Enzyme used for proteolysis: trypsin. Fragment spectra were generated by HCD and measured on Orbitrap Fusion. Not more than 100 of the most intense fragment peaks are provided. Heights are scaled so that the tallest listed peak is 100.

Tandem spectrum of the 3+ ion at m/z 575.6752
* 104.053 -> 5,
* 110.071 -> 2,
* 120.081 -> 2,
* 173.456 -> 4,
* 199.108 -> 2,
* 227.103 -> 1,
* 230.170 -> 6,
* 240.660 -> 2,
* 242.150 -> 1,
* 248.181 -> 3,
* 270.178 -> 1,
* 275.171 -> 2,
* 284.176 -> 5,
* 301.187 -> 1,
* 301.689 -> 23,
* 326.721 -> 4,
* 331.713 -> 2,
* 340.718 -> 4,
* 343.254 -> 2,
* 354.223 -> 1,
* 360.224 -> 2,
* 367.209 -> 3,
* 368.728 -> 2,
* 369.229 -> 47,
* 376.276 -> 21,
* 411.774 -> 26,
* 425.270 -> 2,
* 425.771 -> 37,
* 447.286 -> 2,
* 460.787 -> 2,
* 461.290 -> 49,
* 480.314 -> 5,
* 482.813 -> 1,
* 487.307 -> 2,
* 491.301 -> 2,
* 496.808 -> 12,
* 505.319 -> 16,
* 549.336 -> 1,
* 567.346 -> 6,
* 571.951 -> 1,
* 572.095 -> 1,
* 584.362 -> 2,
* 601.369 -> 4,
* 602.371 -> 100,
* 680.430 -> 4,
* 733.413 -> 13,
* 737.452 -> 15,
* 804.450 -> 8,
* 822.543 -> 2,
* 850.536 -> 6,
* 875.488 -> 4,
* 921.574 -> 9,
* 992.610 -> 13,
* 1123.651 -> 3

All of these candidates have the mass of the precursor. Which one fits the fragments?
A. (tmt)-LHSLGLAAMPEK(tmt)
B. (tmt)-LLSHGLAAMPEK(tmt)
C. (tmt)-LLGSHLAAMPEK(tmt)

The answer is A. Compare the matched b and y ions: 24 for A, 20 for B and 18 for C.

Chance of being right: 99%
Ion assignments: 104.053 = imm. M; 110.071 = imm. H; 199.108 = internal PE-28; 227.103 = internal PE; 230.170 = tag ion; 240.660 = b2(2+); 242.150 = internal GLA; 275.171 = b3-18(2+); 284.176 = b3(2+); 301.689 = y3(2+); 331.713 = b4-18(2+); 340.718 = b4(2+); 343.254 = b1; 360.224 = b5-18(2+); 367.209 = y4(2+); 369.229 = b5(2+); 376.276 = y1; 425.771 = b6(2+); 461.290 = b7(2+); 480.314 = b2; 487.307 = y2-18; 496.808 = b8(2+); 505.319 = y2; 549.336 = b3-18; 567.346 = b3; 584.362 = y3-18; 602.371 = y3; 680.430 = b4; 733.413 = y4; 737.452 = b5; 804.450 = y5; 822.543 = a6; 850.536 = b6; 875.488 = y6; 921.574 = b7; 992.610 = b8; 1123.651 = b9